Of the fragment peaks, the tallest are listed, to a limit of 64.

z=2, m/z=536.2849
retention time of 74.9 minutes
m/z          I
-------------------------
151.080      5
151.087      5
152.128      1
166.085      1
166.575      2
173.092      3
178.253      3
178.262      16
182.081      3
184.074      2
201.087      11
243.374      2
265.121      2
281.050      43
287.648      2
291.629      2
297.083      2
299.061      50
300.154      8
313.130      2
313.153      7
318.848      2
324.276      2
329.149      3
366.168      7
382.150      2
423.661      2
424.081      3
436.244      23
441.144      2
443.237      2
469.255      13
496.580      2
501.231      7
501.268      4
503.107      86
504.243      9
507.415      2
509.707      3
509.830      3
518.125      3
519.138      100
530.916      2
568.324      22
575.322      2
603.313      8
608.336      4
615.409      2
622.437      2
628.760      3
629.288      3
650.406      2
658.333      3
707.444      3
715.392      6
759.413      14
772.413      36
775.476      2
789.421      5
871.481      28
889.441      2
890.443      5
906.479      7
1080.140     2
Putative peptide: AEVGFVRFF
Confidence: 99%
Modifications: none
Molecular formula: C53H74N12O12
Explained intensity: 32%
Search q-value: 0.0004
Protein: DNA mismatch repair protein Msh2 (MSH2, P43246)
Protein positions: 15-23
Taxon: Homo sapiens
Measured neutral mass: 1070.555 Da
Residues the ladder does not order: A1-E2
Marked peaks: y1+ (166.085), y2+ (313.153), y3+ (469.255), y4+ (568.324), y5+ (715.392), y6+ (772.413), y7+ (871.481), y7++ (436.244), b2+ (201.087), b3+ (300.154), b5+ (504.243), b6+ (603.313), b7+ (759.413), b8+ (906.479), a2+ (173.092)

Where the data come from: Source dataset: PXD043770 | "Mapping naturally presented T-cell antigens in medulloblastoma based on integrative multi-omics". The sample is from Homo sapiens. Recorded for this sample: material: brain tumor tissue; clinical group: medulloblastoma; extract: HLA class I immunoprecipitation (W6/32). Was there a digestion step? No, the peptides were measured without protease treatment. Which instrument and fragmentation? Orbitrap Fusion Lumos and CID.